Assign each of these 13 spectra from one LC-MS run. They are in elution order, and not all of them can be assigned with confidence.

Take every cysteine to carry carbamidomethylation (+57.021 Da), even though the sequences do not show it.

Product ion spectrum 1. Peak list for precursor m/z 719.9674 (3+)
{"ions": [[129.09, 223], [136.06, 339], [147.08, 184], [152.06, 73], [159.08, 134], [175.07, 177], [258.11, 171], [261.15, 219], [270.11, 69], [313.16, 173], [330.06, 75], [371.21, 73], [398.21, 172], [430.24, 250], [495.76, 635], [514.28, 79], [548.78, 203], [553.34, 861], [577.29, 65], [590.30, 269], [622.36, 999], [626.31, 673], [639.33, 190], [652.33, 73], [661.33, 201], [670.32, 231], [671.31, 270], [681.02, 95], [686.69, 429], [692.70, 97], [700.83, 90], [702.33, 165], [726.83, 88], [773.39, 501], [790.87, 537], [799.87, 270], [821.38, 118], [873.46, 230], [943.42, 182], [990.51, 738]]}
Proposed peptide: SSTGEES(ph)GSEHPPAVPMHNK (70%) or SSTGEESGS(ph)EHPPAVPMHNK (15%)
Identified fragments (best match): 147.08 a2; 175.07 b2; 258.11 b3-H2O; 261.15 y2; 398.21 y3; 495.76 y9++; 626.31 y5; 700.83 y13++; 799.87 y15-H3PO4++; 943.42 y18-H3PO4++; 990.51 y9

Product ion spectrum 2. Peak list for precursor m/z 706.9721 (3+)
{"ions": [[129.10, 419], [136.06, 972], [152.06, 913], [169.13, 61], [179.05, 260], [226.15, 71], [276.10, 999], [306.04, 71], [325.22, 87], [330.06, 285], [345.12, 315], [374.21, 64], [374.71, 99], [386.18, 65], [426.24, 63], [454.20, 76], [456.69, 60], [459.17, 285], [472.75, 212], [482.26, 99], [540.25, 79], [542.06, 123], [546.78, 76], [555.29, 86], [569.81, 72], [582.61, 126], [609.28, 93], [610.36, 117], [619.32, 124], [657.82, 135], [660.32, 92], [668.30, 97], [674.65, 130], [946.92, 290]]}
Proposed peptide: KPVGEVHSQFSTGHANS(ph)PC (90%)
Identified fragments: 179.05 y1; 226.15 b2; 276.10 y2; 325.22 b3; 345.12 y3-H3PO4; 374.21 b7++; 456.69 y9-H3PO4++; 459.17 y4-H3PO4; 472.75 b9-H2O++; 482.26 internal PVGEV; 546.78 b10-NH3++; 555.29 b10++; 610.36 b6; 619.32 internal PVGEVH; 946.92 y18-H3PO4++

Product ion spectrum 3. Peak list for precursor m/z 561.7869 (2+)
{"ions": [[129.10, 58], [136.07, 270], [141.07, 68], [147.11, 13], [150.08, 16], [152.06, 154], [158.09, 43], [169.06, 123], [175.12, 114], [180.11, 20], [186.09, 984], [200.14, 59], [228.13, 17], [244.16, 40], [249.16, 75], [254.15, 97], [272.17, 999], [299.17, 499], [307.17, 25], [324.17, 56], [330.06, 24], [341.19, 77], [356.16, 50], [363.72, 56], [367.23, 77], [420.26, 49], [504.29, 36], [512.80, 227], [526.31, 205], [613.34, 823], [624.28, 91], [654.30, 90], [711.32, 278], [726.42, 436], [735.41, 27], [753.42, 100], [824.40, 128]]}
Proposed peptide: ANLLSGKS(ph)PR (99%)
Identified fragments: 158.09 a2; 169.06 b2-NH3; 175.12 y1; 186.09 b2; 200.14 internal NL-CO; 228.13 internal NL; 272.17 y2; 299.17 b3; 307.17 y6-H3PO4++; 341.19 y3-H3PO4; 356.16 y6++; 363.72 y7-H3PO4++; 420.26 y8-H3PO4++; 512.80 precursor-H3PO4++; 526.31 y5-H3PO4; 613.34 y6-H3PO4; 624.28 y5; 711.32 y6; 726.42 y7-H3PO4; 753.42 b8-H3PO4; 824.40 y7

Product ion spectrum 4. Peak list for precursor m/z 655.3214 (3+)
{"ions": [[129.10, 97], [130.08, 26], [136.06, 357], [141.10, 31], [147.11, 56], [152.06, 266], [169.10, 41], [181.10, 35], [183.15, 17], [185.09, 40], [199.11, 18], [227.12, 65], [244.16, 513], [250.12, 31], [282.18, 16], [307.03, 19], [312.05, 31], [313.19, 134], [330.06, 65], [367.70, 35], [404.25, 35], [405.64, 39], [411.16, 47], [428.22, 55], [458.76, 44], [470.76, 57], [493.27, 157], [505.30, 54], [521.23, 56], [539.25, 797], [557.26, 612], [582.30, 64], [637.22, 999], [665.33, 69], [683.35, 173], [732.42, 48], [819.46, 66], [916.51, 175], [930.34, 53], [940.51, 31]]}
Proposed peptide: SRPSPGTPTS(ph)PSNLTSGLK (95%)
Identified fragments: 129.10 y1-H2O; 130.08 y1-NH3; 147.11 y1; 227.12 b2-NH3; 404.25 y4; 458.76 y9++; 493.27 y10-H3PO4++; 505.30 y5; 582.30 b6; 665.33 b7-H2O; 683.35 b7; 732.42 y7; 819.46 y8; 916.51 y9

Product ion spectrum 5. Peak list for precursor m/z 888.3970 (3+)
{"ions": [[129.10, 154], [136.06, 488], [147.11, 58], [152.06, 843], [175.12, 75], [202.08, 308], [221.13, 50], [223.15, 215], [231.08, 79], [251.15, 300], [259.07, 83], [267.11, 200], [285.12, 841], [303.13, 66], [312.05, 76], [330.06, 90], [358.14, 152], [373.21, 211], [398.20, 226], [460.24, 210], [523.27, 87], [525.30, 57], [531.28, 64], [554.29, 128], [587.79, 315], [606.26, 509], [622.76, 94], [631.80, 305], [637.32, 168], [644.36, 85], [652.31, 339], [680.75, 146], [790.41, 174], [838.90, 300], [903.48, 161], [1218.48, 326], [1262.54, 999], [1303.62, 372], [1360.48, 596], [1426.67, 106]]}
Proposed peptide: HIKEEPLS(ph)EEEPCTSTAIASPEK with an M+1 precursor (90%)
Identified fragments: 129.10 y1-H2O; 147.11 y1; 223.15 a2; 251.15 b2; 373.21 y3; 460.24 y4; 523.27 b9-H3PO4++; 531.28 y5; 587.79 b10-H3PO4++; 637.32 b5; 644.36 y6; 652.31 b11-H3PO4++; 903.48 y9; 1303.62 b11-H3PO4

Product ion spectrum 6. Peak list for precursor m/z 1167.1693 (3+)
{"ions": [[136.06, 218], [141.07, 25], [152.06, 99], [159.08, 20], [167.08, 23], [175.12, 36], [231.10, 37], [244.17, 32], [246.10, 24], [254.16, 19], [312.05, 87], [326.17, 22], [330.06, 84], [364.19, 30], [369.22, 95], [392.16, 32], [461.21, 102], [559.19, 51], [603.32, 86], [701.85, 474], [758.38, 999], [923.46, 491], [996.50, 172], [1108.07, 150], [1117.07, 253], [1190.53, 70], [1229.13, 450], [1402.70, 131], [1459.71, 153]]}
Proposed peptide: GTEPS(ph)PGGT(ph)PQPSRPVS(ph)PAGPPEGVPEEAQPPR (40%) or GTEPS(ph)PGGT(ph)PQPS(ph)RPVSPAGPPEGVPEEAQPPR (10%) or GT(ph)EPS(ph)PGGTPQPSRPVS(ph)PAGPPEGVPEEAQPPR (5%)
Identified fragments (best match): 141.07 b2-H2O; 159.08 b2; 175.12 y1; 254.16 y2-H2O; 326.17 internal VPE; 369.22 y3; 701.85 y13++; 923.46 y8; 1117.07 y22-H3PO4++; 1402.70 y13; 1459.71 y14

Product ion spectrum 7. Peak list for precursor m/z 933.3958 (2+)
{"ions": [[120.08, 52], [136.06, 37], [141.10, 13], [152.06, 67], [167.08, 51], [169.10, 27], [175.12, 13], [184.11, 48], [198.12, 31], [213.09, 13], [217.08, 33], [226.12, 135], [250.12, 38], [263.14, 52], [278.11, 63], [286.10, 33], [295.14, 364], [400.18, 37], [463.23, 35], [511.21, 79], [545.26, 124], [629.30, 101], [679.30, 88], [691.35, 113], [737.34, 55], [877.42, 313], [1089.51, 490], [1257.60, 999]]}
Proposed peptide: SES(ph)PQPAPDWGSQRPF (90%)
Identified fragments: 120.08 imm. F; 141.10 internal PA-CO; 169.10 internal PA; 198.12 internal PQ-CO; 213.09 internal PD; 217.08 b2; 226.12 internal PQ; 263.14 y2; 286.10 b3-H3PO4; 511.21 b5-H3PO4; 545.26 y9++; 629.30 y11++; 679.30 b7-H3PO4; 691.35 y6; 877.42 y7; 1089.51 y9; 1257.60 y11

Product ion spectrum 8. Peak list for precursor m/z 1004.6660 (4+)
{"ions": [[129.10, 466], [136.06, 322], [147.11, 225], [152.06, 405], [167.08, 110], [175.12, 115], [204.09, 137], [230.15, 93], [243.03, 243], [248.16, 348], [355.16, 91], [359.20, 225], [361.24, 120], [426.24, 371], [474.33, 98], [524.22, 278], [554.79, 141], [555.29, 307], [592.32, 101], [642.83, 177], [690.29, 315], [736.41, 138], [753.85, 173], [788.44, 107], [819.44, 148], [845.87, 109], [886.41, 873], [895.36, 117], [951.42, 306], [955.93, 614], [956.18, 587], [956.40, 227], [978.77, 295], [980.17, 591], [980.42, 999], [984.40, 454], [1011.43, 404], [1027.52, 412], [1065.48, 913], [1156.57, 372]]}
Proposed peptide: VTRS(ph)PS(ph)PVPQEEHS(ph)DPEMTEEEKEYQMMLLTK (75%) or VT(ph)RSPS(ph)PVPQEEHS(ph)DPEMTEEEKEYQMMLLTK (10%)
Identified fragments (best match): 129.10 y1-H2O; 147.11 y1; 230.15 y2-H2O; 248.16 y2; 355.16 internal PQE; 361.24 y3; 426.24 b4-H3PO4; 474.33 y4; 524.22 b4; 642.83 y10++; 690.29 b6-H3PO4; 736.41 y6; 886.41 b8-H3PO4; 980.17 precursor-H3PO4++++; 980.42 precursor-H3PO4++++ M+1; 984.40 b8; 1011.43 y24+++; 1027.52 y8; 1065.48 y17++; 1156.57 y9

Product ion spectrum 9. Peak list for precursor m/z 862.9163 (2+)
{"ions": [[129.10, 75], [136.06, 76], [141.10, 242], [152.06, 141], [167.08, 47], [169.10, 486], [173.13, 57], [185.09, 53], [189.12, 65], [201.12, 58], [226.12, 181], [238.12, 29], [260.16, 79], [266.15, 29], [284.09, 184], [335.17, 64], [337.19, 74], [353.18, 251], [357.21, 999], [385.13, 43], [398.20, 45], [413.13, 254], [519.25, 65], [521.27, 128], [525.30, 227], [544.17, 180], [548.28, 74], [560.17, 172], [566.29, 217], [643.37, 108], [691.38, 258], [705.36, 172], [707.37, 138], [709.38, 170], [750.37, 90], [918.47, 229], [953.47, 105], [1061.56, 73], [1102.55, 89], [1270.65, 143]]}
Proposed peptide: SLAGS(ph)PAPSPAPSPAPAGL (95%)
Identified fragments: 141.10 internal PA-CO; 167.08 internal PS-H2O; 169.10 internal PA; 173.13 a2; 185.09 internal PS; 189.12 y2; 201.12 b2; 226.12 internal PAG; 260.16 y3; 266.15 internal PAP; 337.19 internal PAPA; 353.18 internal PAPS; 357.21 y4; 398.20 b5-H3PO4; 521.27 internal PAPSPA; 525.30 y6; 566.29 b7-H3PO4; 691.38 y8-H2O; 709.38 y8; 750.37 b9-H3PO4; 918.47 b11-H3PO4; 1061.56 y12; 1102.55 b13-H3PO4; 1270.65 b15-H3PO4

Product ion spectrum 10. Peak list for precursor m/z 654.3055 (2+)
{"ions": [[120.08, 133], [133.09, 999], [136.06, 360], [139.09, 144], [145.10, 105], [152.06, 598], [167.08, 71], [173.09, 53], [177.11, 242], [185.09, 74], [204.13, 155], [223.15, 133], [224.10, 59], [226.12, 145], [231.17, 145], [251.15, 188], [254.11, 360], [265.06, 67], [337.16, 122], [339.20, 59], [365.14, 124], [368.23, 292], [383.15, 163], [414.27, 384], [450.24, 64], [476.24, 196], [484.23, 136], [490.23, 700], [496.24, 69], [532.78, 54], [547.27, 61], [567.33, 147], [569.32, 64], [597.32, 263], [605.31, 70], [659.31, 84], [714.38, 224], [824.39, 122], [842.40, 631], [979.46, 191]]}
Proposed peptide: S(ph)PSELFAQHIV (90%) or SPS(ph)ELFAQHIV (10%)
Identified fragments (best match): 120.08 imm. F; 167.08 b2-H3PO4; 231.17 y2; 254.11 b3-H3PO4; 265.06 b2; 337.16 internal AQH; 368.23 y3; 383.15 b4-H3PO4; 450.24 internal AQHI; 484.23 internal FAQH; 490.23 b9-H3PO4++; 496.24 b5-H3PO4; 567.33 y5; 605.31 precursor-H3PO4++; 714.38 y6; 842.40 b8-H3PO4; 979.46 b9-H3PO4

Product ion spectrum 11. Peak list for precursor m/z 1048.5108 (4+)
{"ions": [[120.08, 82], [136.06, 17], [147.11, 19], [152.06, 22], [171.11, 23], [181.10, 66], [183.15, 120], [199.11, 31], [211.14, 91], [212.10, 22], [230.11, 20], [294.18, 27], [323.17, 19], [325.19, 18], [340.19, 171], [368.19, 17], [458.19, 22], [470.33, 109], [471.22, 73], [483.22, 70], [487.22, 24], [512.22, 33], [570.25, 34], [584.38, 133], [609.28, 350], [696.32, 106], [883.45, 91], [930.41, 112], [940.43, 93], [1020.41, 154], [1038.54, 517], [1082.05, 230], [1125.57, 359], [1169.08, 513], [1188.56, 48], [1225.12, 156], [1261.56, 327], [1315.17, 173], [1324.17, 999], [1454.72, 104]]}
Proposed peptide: SSS(ph)PTSSLTQPIEM(ox)PTLSSSPTEERPTVGPGQQDNPLLK with an M+1 precursor (25%) or SSSPTSS(ph)LTQPIEM(ox)PTLSSSPTEERPTVGPGQQDNPLLK with an M+1 precursor (5%) or SSSPTS(ph)SLTQPIEM(ox)PTLSSSPTEERPTVGPGQQDNPLLK with an M+1 precursor (5%) or SS(ph)SPTSSLTQPIEM(ox)PTLSSSPTEERPTVGPGQQDNPLLK with an M+1 precursor (5%)
Identified fragments (best match): 147.11 y1; 212.10 internal GPG; 325.19 internal NPL; 340.19 internal PIE; 470.33 y4; 487.22 internal PIEM(ox); 584.38 y5; 883.45 y25+++; 1038.54 y19++; 1082.05 y20++; 1125.57 y21++; 1169.08 y22++

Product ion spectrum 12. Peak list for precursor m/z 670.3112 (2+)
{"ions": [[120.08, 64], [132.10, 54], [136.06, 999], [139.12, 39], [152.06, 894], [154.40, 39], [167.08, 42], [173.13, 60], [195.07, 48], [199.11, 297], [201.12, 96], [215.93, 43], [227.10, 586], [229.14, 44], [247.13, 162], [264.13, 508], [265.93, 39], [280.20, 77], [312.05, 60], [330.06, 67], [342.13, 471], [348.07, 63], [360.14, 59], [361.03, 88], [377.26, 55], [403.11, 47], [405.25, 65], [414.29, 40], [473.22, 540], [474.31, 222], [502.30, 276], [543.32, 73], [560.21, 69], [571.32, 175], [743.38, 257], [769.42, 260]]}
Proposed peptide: TPS(ph)PPPPIPEDI (80%)
Identified fragments: 132.10 y1; 199.11 b2; 247.13 y2; 473.22 y4; 560.21 b5; 769.42 b8-H3PO4

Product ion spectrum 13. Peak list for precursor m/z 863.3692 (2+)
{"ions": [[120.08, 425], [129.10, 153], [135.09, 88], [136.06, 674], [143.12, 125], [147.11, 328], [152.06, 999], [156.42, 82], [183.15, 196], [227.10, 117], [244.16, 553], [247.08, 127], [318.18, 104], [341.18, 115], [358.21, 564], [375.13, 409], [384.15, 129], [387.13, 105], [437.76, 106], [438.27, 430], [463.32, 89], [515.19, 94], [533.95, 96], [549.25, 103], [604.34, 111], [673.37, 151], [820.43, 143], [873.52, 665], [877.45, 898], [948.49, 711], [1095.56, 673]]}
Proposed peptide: MDQSAFAGFS(ph)FVNPK (99%)
Identified fragments: 120.08 imm. F; 129.10 y1-H2O; 147.11 y1; 244.16 y2; 247.08 b2; 341.18 y3-NH3; 358.21 y3; 375.13 b3; 515.19 b5-H2O; 604.34 y5; 673.37 y6-H3PO4; 820.43 y7-H3PO4; 877.45 y8-H3PO4; 948.49 y9-H3PO4; 1095.56 y10-H3PO4

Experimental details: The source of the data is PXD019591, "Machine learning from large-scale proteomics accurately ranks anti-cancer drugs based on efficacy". The sample was prepared from Homo sapiens. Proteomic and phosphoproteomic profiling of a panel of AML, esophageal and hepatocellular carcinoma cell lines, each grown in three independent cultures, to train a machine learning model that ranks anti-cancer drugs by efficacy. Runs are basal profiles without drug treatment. The sample: material: cancer cell line. Protein cleavage by trypsin. The peptides were measured on Q Exactive Plus.